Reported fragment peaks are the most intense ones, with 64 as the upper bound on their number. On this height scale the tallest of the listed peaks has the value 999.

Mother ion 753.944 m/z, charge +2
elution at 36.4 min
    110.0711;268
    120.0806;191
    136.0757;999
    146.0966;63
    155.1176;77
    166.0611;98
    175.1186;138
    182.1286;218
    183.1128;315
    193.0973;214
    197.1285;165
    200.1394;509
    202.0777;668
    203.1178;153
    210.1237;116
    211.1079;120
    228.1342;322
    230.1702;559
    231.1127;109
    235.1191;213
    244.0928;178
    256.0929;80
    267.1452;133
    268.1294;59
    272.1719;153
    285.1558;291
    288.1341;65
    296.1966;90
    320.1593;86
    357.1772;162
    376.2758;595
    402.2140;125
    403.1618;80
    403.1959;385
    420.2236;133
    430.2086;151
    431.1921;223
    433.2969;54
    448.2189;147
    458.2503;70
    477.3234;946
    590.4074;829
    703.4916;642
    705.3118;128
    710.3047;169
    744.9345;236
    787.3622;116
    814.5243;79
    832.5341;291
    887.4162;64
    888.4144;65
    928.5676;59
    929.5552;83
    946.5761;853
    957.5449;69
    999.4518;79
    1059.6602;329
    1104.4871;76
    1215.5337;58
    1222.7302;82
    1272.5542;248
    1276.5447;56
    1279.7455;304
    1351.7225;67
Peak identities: y1 (376.2758) | y2 (477.3234) | y3 (590.4074) | y4 (703.4916) | y5 (832.5341) | y6 (946.5761) | y7 (1059.6602) | y8 (1222.7302) | y9 (1279.7455) | b2 (228.1342) | b3 (285.1558) | b4 (448.2189) | y5-H2O (814.5243) | y6-H2O (928.5676) | y6-NH3 (929.5552) | b2-H2O (210.1237) | b2-NH3 (211.1079) | b3-H2O (267.1452) | b3-NH3 (268.1294) | b4-H2O (430.2086) | b4-NH3 (431.1921) | b7-NH3 (787.3622) | a2 (200.1394) | a4 (420.2236) | p-H2O++ (744.9345) | internal-NE (244.0928) | internal-VGY (320.1593) | internal-INE (357.1772) | imm(Y) (136.0757) | whole tag (230.1702)
Candidate: QVGYINELLTK(tmt) (prob. 0.90)
Mods: a TMT 6/10/11-plex tag on K11
Theoretical neutral mass: 1505.8656 Da
Matched intensity: 66%
Backbone bonds with an ion: 9 of 10
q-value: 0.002

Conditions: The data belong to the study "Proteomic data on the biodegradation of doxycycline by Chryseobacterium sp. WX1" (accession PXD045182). Biological source: Chryseobacterium sp. P567. Sample details: strain: WX1; material: cells; time: 24 h; medium: doxycycline degradation medium. Proteins were subjected to digestion with trypsin. Peptides were fragmented with HCD and the spectra were recorded on Orbitrap Exploris 480.